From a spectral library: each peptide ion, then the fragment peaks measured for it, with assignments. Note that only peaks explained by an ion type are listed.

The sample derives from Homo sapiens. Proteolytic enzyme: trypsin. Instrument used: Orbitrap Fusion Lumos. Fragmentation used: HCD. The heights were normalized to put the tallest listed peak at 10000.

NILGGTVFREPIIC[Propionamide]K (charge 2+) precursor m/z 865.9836
* (147.113,1693) y1
* (200.139,10000) a2
* (228.134,5487) b2
* (321.160,8167) y2
* (341.219,1544) b3
* (434.244,2021) y3
* (644.381,1436) y5
* (752.424,3133) y13^2
* (857.469,1005) parent-NH3^2
* (929.534,888) y7
* (1076.592,1698) y8
* (1087.592,2243) b10
* (1175.661,1421) y9
* (1269.731,1806) a12
* (1276.706,873) y10
* (1297.719,2906) b12
* (1333.731,1927) y11
* (1373.726,872) y12-NH3
* (1382.812,2978) a13
* (1390.749,8732) y12
* (1410.808,5208) b13
* (1503.834,6351) y13
Match confidence: 90%